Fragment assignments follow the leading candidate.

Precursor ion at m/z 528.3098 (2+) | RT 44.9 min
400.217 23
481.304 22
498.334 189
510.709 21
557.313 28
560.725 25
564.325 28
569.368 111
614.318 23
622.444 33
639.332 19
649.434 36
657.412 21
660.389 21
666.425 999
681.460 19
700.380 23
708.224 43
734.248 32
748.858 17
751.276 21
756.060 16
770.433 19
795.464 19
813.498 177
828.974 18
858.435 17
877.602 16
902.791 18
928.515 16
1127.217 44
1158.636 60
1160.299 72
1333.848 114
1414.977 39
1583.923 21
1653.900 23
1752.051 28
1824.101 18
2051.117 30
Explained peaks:
498.334	y4
569.368	y5
666.425	y6
813.498	y7
481.304	y4-NH3
Match: ELFPAPILR
ID confidence: almost certain, 99%
Runners-up: none found
PTMs: none
Monoisotopic mass: 1054.6175 Da
Intensity explained: 59%
Bonds covered: 4 of 8
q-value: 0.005
From protein: Fc receptor-like A (FCRLA, Q7L513)
Protein positions: 167-175
Organism: Homo sapiens

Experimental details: The analysed material came from Homo sapiens. Sample details: material: pleural effusion cells; clinical group: epithelioid malignant pleural mesothelioma; extract: HLA class I peptides (W6/32 immunoprecipitation). The peptides were not produced by a protease digestion step. MS instrument: Bruker Daltonics timsTOF series.